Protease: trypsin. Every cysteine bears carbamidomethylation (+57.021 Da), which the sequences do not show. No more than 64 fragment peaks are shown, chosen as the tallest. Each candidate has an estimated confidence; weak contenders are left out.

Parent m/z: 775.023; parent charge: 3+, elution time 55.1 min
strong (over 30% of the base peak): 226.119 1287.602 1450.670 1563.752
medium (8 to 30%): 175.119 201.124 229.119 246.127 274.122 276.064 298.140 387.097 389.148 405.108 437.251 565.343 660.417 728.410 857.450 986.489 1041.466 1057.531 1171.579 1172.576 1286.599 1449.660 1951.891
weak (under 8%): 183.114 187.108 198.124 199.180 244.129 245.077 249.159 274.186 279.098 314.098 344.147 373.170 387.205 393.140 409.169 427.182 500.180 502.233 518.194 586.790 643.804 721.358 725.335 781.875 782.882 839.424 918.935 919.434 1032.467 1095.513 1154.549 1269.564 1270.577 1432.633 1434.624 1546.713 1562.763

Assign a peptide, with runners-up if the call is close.
GSVEDCLLYDNAEEYKYVR 99%

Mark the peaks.
* 175.119 = y1
* 226.119 = b3-18
* 244.129 = b3
* 274.186 = y2
* 344.147 = int. VED
* 373.170 = b4
* 387.097 = int. EDC-18
* 387.205 = int. CLL
* 389.148 = int. DCL
* 393.140 = int. YDN
* 405.108 = int. EDC
* 437.251 = y3
* 502.233 = int. DCLL
* 518.194 = int. EDCL
* 565.343 = y4
* 643.804 = y10(2+)
* 725.335 = y11(2+)
* 728.410 = y5
* 781.875 = y12(2+)
* 857.450 = y6
* 986.489 = y7
* 1057.531 = y8
* 1154.549 = y9-17
* 1171.579 = y9
* 1269.564 = y10-17
* 1270.577 = y10-17 iso1
* 1286.599 = y10
* 1432.633 = y11-17
* 1449.660 = y11
* 1562.763 = y12

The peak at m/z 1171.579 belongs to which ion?
The peak at m/z 1171.579 is assigned to y9, which represents the last 9 residues (NAEEYKYVR), charge 1+.

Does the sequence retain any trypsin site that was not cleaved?
Yes; the enzyme missed 1, after K16.

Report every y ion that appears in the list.
y1, y2, y3, y4, y5, y6, y7, y8, y9, y10, y11 and y12.

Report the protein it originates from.
Rieske domain-containing protein (SMACR_07575, A0A8S8ZZE5), residues 384 to 402.